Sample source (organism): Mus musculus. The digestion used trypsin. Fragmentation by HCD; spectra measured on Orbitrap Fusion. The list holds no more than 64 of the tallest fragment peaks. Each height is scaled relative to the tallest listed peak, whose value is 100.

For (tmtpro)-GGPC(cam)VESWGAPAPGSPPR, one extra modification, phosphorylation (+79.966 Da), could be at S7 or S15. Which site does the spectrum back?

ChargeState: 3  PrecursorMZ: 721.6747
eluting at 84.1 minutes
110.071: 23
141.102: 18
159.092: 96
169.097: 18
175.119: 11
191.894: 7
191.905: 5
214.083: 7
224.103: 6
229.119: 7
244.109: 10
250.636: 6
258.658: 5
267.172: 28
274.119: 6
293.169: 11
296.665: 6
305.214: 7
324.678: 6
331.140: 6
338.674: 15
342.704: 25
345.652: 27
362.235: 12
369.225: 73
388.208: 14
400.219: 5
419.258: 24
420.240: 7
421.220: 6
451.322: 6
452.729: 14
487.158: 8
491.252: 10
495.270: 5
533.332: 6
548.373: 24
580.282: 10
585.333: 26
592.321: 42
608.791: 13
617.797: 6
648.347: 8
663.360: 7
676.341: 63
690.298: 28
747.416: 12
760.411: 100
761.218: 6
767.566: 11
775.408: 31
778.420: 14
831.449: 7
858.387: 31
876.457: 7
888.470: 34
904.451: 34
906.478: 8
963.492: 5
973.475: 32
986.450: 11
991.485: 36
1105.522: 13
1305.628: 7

Ion evidence (y6 at 690.298, y8 at 858.387 and b7 at 991.485) fits S15, not S7. Site assignment: S15 ((tmtpro)-GGPC(cam)VESWGAPAPGS(ph)PPR).

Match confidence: almost certain, 99%
Peak labels: y8-H3PO4 at 760.411, immonium W at 159.092, y3 at 369.225, b4 at 676.341, y6-H3PO4 at 592.321, b7 at 991.485, y10-H3PO4 at 888.470, b6 at 904.451, b7-H2O at 973.475, y8 at 858.387, b5 at 775.408, y6 at 690.298, y6++ at 345.652, b2 at 419.258, int AP-CO at 141.102, int AP at 169.097, a5 at 747.416, b1 at 362.235, y1 at 175.119, y10 at 986.450, int WG at 244.109, a4 at 648.347, y7-H3PO4 at 663.360, int VE at 229.119, cleaved tag at 305.214, b10 at 1305.628, y9-H3PO4 at 831.449, a6 at 876.457, y6-H3PO4++ at 296.665, int SW at 274.119, int SWG at 331.140, a7 at 963.492, y5-H3PO4 at 495.270